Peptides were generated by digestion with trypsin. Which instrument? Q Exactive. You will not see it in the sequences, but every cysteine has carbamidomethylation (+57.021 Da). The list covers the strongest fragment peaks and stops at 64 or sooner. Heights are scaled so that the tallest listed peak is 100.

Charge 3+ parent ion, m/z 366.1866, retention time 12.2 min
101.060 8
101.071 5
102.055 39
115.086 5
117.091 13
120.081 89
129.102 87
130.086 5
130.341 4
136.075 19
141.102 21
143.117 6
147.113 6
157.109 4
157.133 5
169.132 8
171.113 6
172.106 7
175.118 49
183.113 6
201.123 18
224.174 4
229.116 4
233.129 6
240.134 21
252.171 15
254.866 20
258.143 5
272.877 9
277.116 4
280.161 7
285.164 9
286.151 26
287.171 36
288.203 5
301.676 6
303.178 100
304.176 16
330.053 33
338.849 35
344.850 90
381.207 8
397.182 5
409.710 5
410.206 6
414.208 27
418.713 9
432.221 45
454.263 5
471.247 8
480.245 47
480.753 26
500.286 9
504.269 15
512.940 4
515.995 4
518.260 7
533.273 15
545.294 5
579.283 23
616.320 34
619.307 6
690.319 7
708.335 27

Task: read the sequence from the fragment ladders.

For the precursor at m/z 366.1866 in charge state 3+, the neutral mass is 1095.538 Da.

Reading from the C-terminal end, the y series starts at water plus a proton (19.018):
y1 175.118: +156.100 = R
y2 303.178: +128.060 = Q
y3 432.221: +129.043 = E
y4 579.283: +147.062 = F
y5 708.335: +129.052 = E
Beyond the last y ion, up to the whole peptide (MH+): 388.21 = a gap, not read here

The steps fix <388.21>EFEQR, where a mass stands for residues that they leave open.

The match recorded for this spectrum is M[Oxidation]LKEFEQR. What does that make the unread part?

388.21 Da is M[Oxidation]LK, whose residues add up to 388.214.
Calculated mass 1095.538 Da; observed 1095.538 Da.

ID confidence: 99%
What each peak is: y2 303.178, p-CH4SO^3 344.850, imm. F 120.081, y1 175.118, y3 432.221, imm. E 102.055, y3-H2O 414.208, y5 708.335, y2-NH3 286.151, y4 579.283, y6^2 418.713, y2-H2O 285.164, b4 518.260, y5-H2O 690.319, y6-NH3^2 410.206, a2 233.129, imm. Q 101.071, b4-CH4SO 454.263, y6-H2O^2 409.710, y1-H2O 157.109